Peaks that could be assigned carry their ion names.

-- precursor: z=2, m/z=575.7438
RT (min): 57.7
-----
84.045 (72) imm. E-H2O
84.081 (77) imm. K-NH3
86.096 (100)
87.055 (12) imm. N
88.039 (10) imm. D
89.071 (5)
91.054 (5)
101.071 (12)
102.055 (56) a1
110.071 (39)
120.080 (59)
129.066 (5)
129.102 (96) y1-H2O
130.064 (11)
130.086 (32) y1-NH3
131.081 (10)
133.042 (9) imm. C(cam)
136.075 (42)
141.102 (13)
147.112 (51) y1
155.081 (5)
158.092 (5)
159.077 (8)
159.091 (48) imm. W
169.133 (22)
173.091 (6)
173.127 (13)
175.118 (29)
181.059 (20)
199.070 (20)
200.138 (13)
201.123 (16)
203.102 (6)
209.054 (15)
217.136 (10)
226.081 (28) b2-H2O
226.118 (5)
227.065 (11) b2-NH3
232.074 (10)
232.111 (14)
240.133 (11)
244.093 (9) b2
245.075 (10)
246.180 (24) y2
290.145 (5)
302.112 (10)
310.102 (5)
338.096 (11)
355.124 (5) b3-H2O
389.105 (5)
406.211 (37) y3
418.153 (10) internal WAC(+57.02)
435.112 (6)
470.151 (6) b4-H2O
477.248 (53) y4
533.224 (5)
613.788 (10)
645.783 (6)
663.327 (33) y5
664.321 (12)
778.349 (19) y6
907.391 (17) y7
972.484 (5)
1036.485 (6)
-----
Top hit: ENEDWAC(+57.02)VK (99%)
Molecular formula: C48H71N13O18S | Monoisotopic mass: 1149.4761 Da | Mass error: -2.6 ppm | Explained intensity: 53% | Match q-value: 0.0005 | Protein: Uncharacterized protein (MEDL_22469, A0A8S3RTR0) | Location: 117-125 | Protein's organism: Mytilus edulis

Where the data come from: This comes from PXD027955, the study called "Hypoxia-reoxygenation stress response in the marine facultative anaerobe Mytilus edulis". Species: Mytilus edulis. The protease used was trypsin. Acquired on Q Exactive.